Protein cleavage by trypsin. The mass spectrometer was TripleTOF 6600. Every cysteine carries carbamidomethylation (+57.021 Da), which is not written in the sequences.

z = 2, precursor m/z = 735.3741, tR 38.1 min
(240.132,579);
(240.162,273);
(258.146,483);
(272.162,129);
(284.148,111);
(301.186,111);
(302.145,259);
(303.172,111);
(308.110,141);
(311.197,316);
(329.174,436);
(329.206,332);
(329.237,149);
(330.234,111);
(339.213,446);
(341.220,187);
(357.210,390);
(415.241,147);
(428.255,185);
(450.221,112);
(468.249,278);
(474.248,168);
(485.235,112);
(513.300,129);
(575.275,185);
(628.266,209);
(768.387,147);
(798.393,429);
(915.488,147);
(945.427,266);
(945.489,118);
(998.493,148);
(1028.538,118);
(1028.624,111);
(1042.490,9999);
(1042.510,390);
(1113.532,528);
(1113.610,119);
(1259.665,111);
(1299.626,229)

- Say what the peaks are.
  468.249: y(4)+; 628.266: y(5)+ +C; 798.393: y(7)+ +GL; 945.427: y(8)+ +F; 1042.510: y(9)+ +P; 1113.532: y(10)+ +A; 1299.626: y(12)+ +SV; 258.146: b(3)+ +VAS; 357.210: b(4)+ +V; 428.255: b(5)+ +A; 303.172: y(3)-H2O+; 450.221: y(4)-H2O+; 240.132: b(3)-H2O+; 339.213: b(4)-H2O+; 302.145: int(PFG); 415.241: int(VAPF)

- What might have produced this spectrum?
  VASVAPFGLCFSSK
Confidence: 99%

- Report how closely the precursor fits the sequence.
  Theoretical m/z 735.3765; mass error -3.3 ppm.